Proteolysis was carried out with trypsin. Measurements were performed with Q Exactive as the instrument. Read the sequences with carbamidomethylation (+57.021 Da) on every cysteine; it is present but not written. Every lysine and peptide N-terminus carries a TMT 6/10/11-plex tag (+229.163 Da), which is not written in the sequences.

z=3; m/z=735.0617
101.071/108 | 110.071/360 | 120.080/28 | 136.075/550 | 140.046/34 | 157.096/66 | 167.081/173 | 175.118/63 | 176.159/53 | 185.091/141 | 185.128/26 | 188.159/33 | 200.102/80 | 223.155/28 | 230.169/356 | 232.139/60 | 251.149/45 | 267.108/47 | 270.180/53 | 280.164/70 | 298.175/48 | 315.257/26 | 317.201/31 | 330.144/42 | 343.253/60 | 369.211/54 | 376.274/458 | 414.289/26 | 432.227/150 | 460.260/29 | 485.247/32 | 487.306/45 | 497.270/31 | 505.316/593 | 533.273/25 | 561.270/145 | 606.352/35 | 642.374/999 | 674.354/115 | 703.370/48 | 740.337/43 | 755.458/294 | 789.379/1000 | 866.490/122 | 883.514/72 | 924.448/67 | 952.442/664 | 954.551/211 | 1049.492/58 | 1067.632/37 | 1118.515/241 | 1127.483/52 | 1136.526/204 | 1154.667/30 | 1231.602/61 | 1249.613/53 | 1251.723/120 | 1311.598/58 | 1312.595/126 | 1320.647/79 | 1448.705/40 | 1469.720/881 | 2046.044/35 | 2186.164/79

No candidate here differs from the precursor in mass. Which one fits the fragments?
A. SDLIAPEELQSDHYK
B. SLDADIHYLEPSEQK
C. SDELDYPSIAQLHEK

Which one? C, SDELDYPSIAQLHEK. Compare the matched b and y ions: 3 for A, 2 for B and 20 for C.

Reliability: firm
What each peak is: [(376.274, "y1"), (505.316, "y2"), (642.374, "y3"), (755.458, "y4"), (883.514, "y5"), (954.551, "y6"), (1067.632, "y7"), (1154.667, "y8"), (1251.723, "y9"), (317.201, "b1"), (432.227, "b2"), (561.270, "b3"), (674.354, "b4"), (789.379, "b5"), (952.442, "b6"), (1049.492, "b7"), (1136.526, "b8"), (1249.613, "b9"), (1320.647, "b10"), (1448.705, "b11"), (487.306, "y2-H2O"), (866.490, "y5-NH3"), (1118.515, "b8-H2O"), (1231.602, "b9-H2O"), (533.273, "a3"), (924.448, "a6"), (157.096, "int(PS-CO)"), (167.081, "int(PS-H2O)"), (185.091, "int(PS)"), (185.128, "int(IA)"), (200.102, "int(AQ)"), (223.155, "int(LH-CO)"), (251.149, "int(LH)"), (267.108, "int(HE)"), (280.164, "int(PSI-H2O)"), (298.175, "int(PSI)"), (369.211, "int(PSIA)"), (497.270, "int(PSIAQ)"), (101.071, "imm(Q)"), (110.071, "imm(H)"), (136.075, "imm(Y)"), (230.169, "cleaved tag")]